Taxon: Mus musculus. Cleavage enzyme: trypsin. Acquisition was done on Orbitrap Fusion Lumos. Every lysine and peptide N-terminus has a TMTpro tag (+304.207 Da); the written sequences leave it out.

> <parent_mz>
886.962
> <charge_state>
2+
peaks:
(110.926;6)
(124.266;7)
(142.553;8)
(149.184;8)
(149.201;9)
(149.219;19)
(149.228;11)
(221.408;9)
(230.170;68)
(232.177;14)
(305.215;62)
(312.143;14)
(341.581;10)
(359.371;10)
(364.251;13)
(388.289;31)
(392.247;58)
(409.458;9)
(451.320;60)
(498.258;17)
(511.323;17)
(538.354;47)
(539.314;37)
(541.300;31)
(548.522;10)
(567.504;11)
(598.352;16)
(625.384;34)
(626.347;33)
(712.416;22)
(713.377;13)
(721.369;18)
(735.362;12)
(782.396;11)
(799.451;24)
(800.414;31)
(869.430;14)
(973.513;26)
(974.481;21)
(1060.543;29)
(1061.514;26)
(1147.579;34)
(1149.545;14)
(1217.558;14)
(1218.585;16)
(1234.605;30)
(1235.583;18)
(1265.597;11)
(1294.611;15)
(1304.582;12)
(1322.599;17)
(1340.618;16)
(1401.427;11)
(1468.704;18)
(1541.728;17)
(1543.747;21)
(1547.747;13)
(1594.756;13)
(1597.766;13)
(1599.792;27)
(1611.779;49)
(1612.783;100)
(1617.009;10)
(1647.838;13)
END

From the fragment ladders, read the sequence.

Given a precursor m/z of 886.962 and a charge of 2+, the neutral mass equals 1771.909 Da.

y ions: C-terminus first, starting mass water plus a proton (19.018):
y1 451.320: +432.302 = K(+304.21)
y2 538.354: +87.034 = S
y3 625.384: +87.030 = S
y4 712.416: +87.032 = S
y5 799.451: +87.035 = S
y7 973.513: +174.062 = a gap, perhaps A + C, or S + S
y8 1060.543: +87.030 = S
y9 1147.579: +87.036 = S
y10 1234.605: +87.026 = S
Gap from the last y ion to MH+: 538.31 = a gap, perhaps A + Y, or F + S, or H + P, after taking off the terminal +304.21

b ladder, starting at 1.007 for a proton, read from the N-terminus:
b1 392.247: +391.240 = S with the terminal +304.21
b2 539.314: +147.067 = F
b3 626.347: +87.033 = S
b4 713.377: +87.030 = S
b5 800.414: +87.037 = S
b7 974.481: +174.067 = a gap consistent with S + S
b8 1061.514: +87.033 = S
b10 1235.583: +174.069 = a gap consistent with S + S
b11 1322.599: +87.016 = S
Last b ion to MH+ minus water: 432.31 = K(+304.21)

So far the sequence reads SFSSS<174.067>SSSSK, with masses in place of the unread parts.

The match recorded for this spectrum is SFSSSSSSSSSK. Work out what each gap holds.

The gap of 174.067 is SS, calculated 174.064.
Its calculated mass is 1771.909 Da, and the precursor gives 1771.909.

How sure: secure
Ions assigned: intact tag (305.215), a1 (364.251), b1 (392.247), y1 (451.320), a2 (511.323), y2 (538.354), b2 (539.314), a3 (598.352), y3 (625.384), b3 (626.347), y4 (712.416), b4 (713.377), b5-H2O (782.396), y5 (799.451), b5 (800.414), b6-H2O (869.430), y7 (973.513), b7 (974.481), y8 (1060.543), b8 (1061.514), y9 (1147.579), b10-H2O (1217.558), y10 (1234.605), b10 (1235.583), a11 (1294.611), b11-H2O (1304.582), b11 (1322.599)